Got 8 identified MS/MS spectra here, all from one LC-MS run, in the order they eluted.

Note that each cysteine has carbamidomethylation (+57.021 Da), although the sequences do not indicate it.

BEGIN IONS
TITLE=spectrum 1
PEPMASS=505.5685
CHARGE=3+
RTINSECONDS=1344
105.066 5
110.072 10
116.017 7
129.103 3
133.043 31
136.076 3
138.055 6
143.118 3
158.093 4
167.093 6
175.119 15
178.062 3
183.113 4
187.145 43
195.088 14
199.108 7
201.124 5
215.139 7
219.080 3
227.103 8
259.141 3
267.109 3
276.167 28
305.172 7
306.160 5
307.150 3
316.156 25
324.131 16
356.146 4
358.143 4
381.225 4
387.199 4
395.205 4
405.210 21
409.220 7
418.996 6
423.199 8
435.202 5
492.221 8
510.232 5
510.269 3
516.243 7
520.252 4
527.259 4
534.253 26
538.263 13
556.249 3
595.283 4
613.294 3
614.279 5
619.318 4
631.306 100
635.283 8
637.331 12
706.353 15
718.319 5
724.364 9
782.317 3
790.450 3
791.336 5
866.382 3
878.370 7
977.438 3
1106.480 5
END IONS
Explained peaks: 175.12: y1 +R, 276.17: y2 +T, 405.21: y3 +E, 534.25: y4 +E, 631.31: y5 +P, 316.16: y5(2+), 791.34: y6 +C, 878.37: y7 +S, 977.44: y8 +V, 1106.48: y9 +E, 215.14: b2 +TI, 409.22: b4 +GH, 538.26: b5 +E, 637.33: b6 +V, 724.36: b7 +S, 158.09: y1-NH3, 259.14: y2-NH3, 387.20: y3-H2O, 516.24: y4-H2O, 613.29: y5-H2O, 614.28: y5-NH3, 307.15: y5-H2O(2+), 520.25: b5-H2O, 619.32: b6-H2O, 706.35: b7-H2O, 866.38: b8-H2O, 187.15: a2, 381.23: a4, 510.27: a5, 167.09: int. GH-CO, 195.09: int. GH, 199.11: int. PE-CO, 227.10: int. PE, 267.11: int. HE, 324.13: int. GHE, 356.15: int. PEE, 423.20: int. GHEV, 110.07: imm(H), 133.04: imm(C(cam))
Call: TIGHEVSCPEETR
Match confidence: 99%
Other possibilities: none in contention
Mods: only the fixed ones | Monoisotopic mass: 1513.6831 Da | Mass error: +0.4 ppm | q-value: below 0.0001 | Stretches of unproven order: T1-I2, G3-H4

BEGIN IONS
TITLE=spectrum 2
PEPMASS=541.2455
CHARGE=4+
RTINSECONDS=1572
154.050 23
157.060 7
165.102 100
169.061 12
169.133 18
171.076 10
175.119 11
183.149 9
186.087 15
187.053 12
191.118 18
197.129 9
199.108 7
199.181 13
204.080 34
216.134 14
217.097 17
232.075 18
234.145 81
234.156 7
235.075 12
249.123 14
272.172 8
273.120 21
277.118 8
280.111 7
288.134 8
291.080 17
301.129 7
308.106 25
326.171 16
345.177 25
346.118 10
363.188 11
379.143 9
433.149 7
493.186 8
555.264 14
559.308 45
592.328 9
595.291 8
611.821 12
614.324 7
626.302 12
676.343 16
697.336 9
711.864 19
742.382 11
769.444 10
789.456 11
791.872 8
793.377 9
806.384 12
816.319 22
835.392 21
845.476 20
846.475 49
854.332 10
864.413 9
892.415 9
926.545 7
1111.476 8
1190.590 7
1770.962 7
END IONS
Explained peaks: 234.15: y2 +SK, 363.19: y3 +E, 559.31: y5 +PV, 769.44: y7 +PI, 611.82: y10(2+) +CHR, 676.34: y11(2+) +E, 711.86: y12(2+) +A, 791.87: y13(2+) +C, 835.39: y14(2+) +S, 892.42: y15(2+) +N, 308.11: b2 +FC, 379.14: b3 +A, 493.19: b4 +N, 216.13: y2-H2O, 345.18: y3-H2O, 280.11: a2, 273.12: int. ANS, 326.17: int. PVE, 346.12: int. CAN, 433.15: int. CANS
Call: FCANSCAECHRPIPVESK
Match confidence: 99%
Other possibilities: none in contention
Mods: only the fixed ones | Monoisotopic mass: 2160.9503 Da | Mass error: +1.2 ppm | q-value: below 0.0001 | Stretches of unproven order: F1-C2, C9-R11, P12-I13, P14-V15, S17-K18

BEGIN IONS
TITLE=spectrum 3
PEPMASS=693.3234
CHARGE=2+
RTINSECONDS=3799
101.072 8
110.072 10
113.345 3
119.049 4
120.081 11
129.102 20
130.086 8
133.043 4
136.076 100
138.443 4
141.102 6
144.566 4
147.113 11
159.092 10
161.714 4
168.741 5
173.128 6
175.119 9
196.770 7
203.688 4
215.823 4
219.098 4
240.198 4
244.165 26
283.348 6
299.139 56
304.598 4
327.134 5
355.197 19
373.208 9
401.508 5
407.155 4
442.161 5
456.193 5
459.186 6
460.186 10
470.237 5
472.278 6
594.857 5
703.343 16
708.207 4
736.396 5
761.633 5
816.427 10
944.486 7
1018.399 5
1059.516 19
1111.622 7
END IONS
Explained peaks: 147.11: y1 +K, 244.17: y2 +P, 373.21: y3 +E, 472.28: y4 +V, 703.34: y6 +CA, 816.43: y7 +L, 944.49: y8 +Q, 1059.52: y9 +D, 327.13: b2 +YY, 442.16: b3 +D, 129.10: y1-H2O, 130.09: y1-NH3, 355.20: y3-H2O, 299.14: a2, 407.16: int. YDQ, 460.19: int. CAVE, 101.07: imm(Q), 133.04: imm(C(cam)), 136.08: imm(Y)
Call: YYDQLCAVEPK
Match confidence: 99%
Other possibilities: none in contention
Mods: only the fixed ones | Monoisotopic mass: 1384.6333 Da | Mass error: -0.8 ppm | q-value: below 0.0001 | Stretches of unproven order: C6-A7

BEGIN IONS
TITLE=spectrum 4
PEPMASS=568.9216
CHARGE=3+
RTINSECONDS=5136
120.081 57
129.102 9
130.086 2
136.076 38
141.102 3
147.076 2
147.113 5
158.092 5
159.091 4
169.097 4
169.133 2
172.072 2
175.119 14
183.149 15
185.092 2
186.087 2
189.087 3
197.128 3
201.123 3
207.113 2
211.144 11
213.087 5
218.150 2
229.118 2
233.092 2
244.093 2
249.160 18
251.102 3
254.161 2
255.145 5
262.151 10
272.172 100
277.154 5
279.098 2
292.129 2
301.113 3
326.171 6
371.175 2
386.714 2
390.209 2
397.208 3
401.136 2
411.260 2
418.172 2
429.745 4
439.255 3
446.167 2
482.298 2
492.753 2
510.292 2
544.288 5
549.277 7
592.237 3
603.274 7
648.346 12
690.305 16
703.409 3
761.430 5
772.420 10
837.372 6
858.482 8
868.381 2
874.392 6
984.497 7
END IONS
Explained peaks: 175.12: y1 +R, 272.17: y2 +P, 603.27: y5 +SED, 690.31: y6 +S, 837.37: y7 +F, 277.15: b2 +YL, 868.38: b8, 158.09: y1-NH3, 254.16: y2-H2O, 255.15: y2-NH3, 249.16: a2, 172.07: int. GN, 185.09: int. DP-CO, 201.12: int. LS, 213.09: int. DP, 244.09: int. NE, 292.13: int. SGF, 301.11: int. GNE, 120.08: imm(F), 136.08: imm(Y)
Call: YLSGFGNEFSSEDPR
Match confidence: 90%
Other possibilities: none in contention
Mods: none | Monoisotopic mass: 1703.7427 Da | Mass error: +0.1 ppm | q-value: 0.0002 | Stretches of unproven order: Y1-L2, S3-E8, S11-D13

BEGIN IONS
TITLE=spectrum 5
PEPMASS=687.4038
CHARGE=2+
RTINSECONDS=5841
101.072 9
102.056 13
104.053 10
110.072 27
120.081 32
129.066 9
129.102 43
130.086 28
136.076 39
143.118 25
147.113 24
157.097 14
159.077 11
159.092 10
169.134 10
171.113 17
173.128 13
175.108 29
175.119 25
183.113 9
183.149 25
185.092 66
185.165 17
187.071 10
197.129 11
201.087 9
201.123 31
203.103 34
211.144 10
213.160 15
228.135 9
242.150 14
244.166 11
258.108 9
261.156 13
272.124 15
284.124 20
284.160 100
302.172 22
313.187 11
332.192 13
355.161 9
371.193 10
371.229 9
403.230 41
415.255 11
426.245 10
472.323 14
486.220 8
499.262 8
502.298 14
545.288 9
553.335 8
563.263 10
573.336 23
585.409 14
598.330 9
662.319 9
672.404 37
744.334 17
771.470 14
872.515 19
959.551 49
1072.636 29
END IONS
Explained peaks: 147.11: y1 +K, 261.16: y2 +N, 332.19: y3 +A, 403.23: y4 +A, 502.30: y5 +V, 573.34: y6 +A, 672.40: y7 +V, 771.47: y8 +V, 959.55: y10 +ST, 1072.64: y11 +L, 203.10: b2 +TT, 302.17: b3 +V, 415.26: b4 +L, 872.52: b9, 129.10: y1-H2O, 130.09: y1-NH3, 185.09: b2-H2O, 284.16: b3-H2O, 175.11: a2, 143.12: int. VA-CO, 171.11: int. VA, 173.13: int. TV-CO, 183.11: int. TV-H2O, 185.17: int. VL-CO, 201.12: int. TV, 213.16: int. VL, 242.15: int. AVA, 313.19: int. AVAA, 371.23: int. TVVA
Call: TTVLSTVVAVAANK
Match confidence: 99%
Other possibilities: none in contention
Mods: none | Monoisotopic mass: 1372.7926 Da | Mass error: +0.3 ppm | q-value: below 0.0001 | Stretches of unproven order: S5-T6

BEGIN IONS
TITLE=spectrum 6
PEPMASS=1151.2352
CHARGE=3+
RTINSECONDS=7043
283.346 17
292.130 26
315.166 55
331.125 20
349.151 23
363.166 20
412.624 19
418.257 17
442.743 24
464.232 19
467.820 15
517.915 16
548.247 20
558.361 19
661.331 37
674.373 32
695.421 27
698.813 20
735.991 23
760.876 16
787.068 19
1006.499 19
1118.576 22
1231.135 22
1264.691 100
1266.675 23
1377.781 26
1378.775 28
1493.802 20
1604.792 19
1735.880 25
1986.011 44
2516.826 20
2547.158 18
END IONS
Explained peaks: 558.36: y5, 695.42: y6 +H, 1264.69: y11, 1377.78: y12 +L, 1735.88: y15 +DQD, 1231.14: y22(2+), 349.15: b3 +GQY, 548.25: b5 +QA, 661.33: b6 +L, 315.17: int. NSL, 331.13: int. SQD, 363.17: int. YQA, 1378.78: y12+i
Call: GQYQALSQDPNSLSNLDQDLPNNMIHQVAIK
Match confidence: 90%
Other possibilities: none in contention
Mods: none | Monoisotopic mass: 3450.6838 Da | Mass error: -0.0 ppm | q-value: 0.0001 | Stretches of unproven order: G1-Y3, Q4-A5, S7-D9, P10-L16, D17-D19, P21-I25, Q27-K31

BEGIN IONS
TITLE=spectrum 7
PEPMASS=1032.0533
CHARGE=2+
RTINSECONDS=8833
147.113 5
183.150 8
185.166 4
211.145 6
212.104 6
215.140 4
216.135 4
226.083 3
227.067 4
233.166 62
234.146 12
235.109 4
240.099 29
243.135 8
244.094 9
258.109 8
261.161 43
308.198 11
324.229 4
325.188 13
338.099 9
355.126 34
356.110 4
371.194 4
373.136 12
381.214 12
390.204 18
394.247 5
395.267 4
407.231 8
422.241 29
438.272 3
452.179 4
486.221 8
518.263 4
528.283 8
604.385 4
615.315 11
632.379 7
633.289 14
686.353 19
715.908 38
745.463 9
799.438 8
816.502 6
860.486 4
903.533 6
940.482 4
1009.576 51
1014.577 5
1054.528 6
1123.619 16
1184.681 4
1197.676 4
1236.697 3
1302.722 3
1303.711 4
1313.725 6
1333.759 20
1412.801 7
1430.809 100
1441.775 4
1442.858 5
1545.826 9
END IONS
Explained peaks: 147.11: y1 +K, 234.15: y2 +S, 381.21: y3 +F, 528.28: y4 +F, 615.32: y5 +S, 686.35: y6 +A, 799.44: y7 +L, 1009.58: y9 +PL, 1123.62: y10 +N, 1236.70: y11 +L, 1333.76: y12 +P, 1430.81: y13 +P, 715.91: y13(2+), 1545.83: y14 +D, 261.16: b2 +FL, 390.20: b3 +E, 518.26: b4 +Q, 633.29: b5 +D, 940.48: b8 +PPL, 1054.53: b9 +N, 216.14: y2-H2O, 1412.80: y13-H2O, 233.17: a2, 183.15: int. PL-CO, 211.15: int. PL, 212.10: int. NP, 215.14: int. LE-CO, 235.11: int. SF, 240.10: int. EQ-H2O, 243.14: int. LE, 244.09: int. QD, 258.11: int. EQ, 308.20: int. PPL, 324.23: int. PLL, 325.19: int. PLN, 355.13: int. EQD-H2O, 371.19: int. LEQ, 373.14: int. EQD, 395.27: int. PLLA, 422.24: int. PPLN, 438.27: int. LNPL, 486.22: int. LEQD, 632.38: int. PPLNPL
Call: FLEQDPPLNPLLASFFSK
Match confidence: 90%
Other possibilities: none in contention
Mods: none | Monoisotopic mass: 2062.0775 Da | Mass error: +7.0 ppm | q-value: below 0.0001 | Stretches of unproven order: F1-L2, P10-L11

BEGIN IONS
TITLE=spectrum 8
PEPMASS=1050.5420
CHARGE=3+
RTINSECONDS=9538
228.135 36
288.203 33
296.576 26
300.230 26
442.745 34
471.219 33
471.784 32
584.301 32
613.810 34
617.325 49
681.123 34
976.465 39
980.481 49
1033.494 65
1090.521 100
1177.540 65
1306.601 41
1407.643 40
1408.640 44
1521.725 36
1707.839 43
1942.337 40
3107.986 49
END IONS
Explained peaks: 288.20: y2 +LR, 617.33: y5 +EAE, 976.47: y8 +EMV, 1033.49: y9 +G, 1090.52: y10 +G, 1177.54: y11 +S, 1306.60: y12 +E, 1407.64: y13 +T, 228.14: b2 +NI, 471.22: b4 +QD, 584.30: b5 +L, 1408.64: y13+i
Call: NIQDLVGSSIFVAVSVLTESGGEMVEAELR
Match confidence: 90%
Other possibilities: none in contention
Mods: none | Monoisotopic mass: 3148.5962 Da | Mass error: +2.5 ppm | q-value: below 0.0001 | Stretches of unproven order: N1-I2, Q3-D4, V6-L17, E23-V25, E26-E28, L29-R30

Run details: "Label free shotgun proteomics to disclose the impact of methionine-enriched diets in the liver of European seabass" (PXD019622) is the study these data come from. Organism(s): Dicentrarchus labrax. The sample: material: liver; time: 85 days of feeding. Peptides were produced with trypsin as the protease. Spectra were acquired on Q Exactive.